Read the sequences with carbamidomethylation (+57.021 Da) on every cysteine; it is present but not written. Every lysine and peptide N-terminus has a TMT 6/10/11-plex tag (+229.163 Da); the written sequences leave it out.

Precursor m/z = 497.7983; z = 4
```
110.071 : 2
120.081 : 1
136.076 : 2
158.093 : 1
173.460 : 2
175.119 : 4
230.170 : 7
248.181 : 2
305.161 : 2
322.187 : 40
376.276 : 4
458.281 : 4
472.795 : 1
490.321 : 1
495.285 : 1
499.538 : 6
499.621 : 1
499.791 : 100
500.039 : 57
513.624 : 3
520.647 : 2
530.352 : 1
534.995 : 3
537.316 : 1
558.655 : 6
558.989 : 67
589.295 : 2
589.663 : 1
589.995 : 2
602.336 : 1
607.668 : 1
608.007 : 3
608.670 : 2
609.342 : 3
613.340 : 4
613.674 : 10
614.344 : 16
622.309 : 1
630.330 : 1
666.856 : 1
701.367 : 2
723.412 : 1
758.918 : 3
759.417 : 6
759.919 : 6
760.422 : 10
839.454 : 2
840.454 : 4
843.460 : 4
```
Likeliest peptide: none found
Observed mass: 1987.164 Da

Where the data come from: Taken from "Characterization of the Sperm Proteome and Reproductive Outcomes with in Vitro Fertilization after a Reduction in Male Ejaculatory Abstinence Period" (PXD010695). Sample from Homo sapiens. Sample conditions: material: sperm from semen; clinical group: normal. For digestion, trypsin was used. Tandem mass spectra were obtained on Orbitrap Fusion by means of HCD fragmentation.